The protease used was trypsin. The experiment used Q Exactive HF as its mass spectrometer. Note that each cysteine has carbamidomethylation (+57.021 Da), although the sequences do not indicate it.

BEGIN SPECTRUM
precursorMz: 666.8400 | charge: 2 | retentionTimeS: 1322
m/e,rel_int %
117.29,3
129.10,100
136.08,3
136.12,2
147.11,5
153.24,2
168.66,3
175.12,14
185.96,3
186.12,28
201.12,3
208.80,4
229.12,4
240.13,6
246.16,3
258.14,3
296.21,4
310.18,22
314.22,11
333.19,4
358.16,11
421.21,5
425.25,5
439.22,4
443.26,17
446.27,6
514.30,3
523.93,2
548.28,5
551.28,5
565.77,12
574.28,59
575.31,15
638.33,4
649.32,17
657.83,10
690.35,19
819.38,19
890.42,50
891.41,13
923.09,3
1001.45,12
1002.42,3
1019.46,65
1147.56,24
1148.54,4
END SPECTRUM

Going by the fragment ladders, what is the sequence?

The precursor appears at m/z 666.8400 with charge 2+; its neutral mass is 1331.665 Da.

y ions in order from the C-terminus, measured from water plus a proton (19.018):
y1 175.12: +156.10 = R
y2 246.16: +71.04 = A
y3 333.19: +87.03 = S
y4 446.27: +113.08 = L/I
y5 575.31: +129.04 = E
y6 690.35: +115.04 = D
y7 819.38: +129.03 = E
y8 890.42: +71.04 = A
y9 1019.46: +129.04 = E
y10 1147.56: +128.10 = K
What remains between the final y ion and the whole peptide (MH+)? 185.11 = a mass that would fit G + K

Series: b; read from: N-terminus; start: a proton (1.007):
b2 186.12: +185.11 = a mass that would fit G + K
b3 314.22: +128.10 = K
b4 443.26: +129.04 = E
b5 514.30: +71.04 = A

What the steps support is <185.11>KEAEDELSAR; they leave the rest open. Mass does not tell L from I, so L stands for either.

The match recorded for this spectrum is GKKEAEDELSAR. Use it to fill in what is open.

185.11 Da is GK, whose residues add up to 185.116.
Calculated mass 1331.668 Da; observed 1331.665 Da.

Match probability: 0.99
Marked peaks: y(1) at 175.12 | y(2) at 246.16 | y(3) at 333.19 | y(4) at 446.27 | y(5) at 575.31 | y(6) at 690.35 | y(7) at 819.38 | y(8) at 890.42 | y(9) at 1019.46 | y(10) at 1147.56 | y(10)(2+) at 574.28 | y(11)(2+) at 638.33 | b(2) at 186.12 | b(3) at 314.22 | b(4) at 443.26 | b(5) at 514.30 | y(9)-18 at 1001.45 | y(10)-17(2+) at 565.77 | b(3)-18 at 296.21 | b(4)-18 at 425.25 | p-18(2+) at 657.83 | internal LS at 201.12 | internal KE-18 at 240.13 | internal KE at 258.14 | internal DEL at 358.16